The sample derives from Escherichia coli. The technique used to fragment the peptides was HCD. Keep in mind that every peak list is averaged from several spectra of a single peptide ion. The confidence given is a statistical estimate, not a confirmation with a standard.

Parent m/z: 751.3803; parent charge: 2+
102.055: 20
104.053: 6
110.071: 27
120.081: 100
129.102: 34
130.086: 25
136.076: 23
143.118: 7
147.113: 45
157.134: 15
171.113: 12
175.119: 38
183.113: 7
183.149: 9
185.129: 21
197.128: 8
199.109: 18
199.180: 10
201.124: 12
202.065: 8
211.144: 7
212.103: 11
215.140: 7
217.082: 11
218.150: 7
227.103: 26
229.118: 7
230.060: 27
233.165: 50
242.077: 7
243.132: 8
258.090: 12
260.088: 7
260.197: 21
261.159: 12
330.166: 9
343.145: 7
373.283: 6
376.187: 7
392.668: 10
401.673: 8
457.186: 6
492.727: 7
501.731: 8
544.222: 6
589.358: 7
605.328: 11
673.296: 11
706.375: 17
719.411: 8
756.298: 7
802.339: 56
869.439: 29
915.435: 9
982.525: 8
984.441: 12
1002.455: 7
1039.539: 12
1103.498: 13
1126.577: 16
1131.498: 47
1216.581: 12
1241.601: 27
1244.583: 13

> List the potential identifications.
FLDSGLYTSLTER (prob. 99%)

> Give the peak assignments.
175.119 [y(1)], 605.328 [y(5)], 706.375 [y(6)], 869.439 [y(7)], 982.525 [y(8)], 1039.539 [y(9)], 1126.577 [y(10)], 1241.601 [y(11)], 261.159 [b(2)], 376.187 [b(3)], 233.165 [a(2)], 242.077 [internal-DSG-H2O], 260.088 [internal-DSG], 102.055 [imm E], 120.081 [imm F], 136.076 [imm Y]

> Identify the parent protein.
PTS system mannitol-specific EIICBA component (mtlA, P00550), residues 452 to 464.

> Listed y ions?
y1, y5, y6, y7, y8, y9, y10 and y11.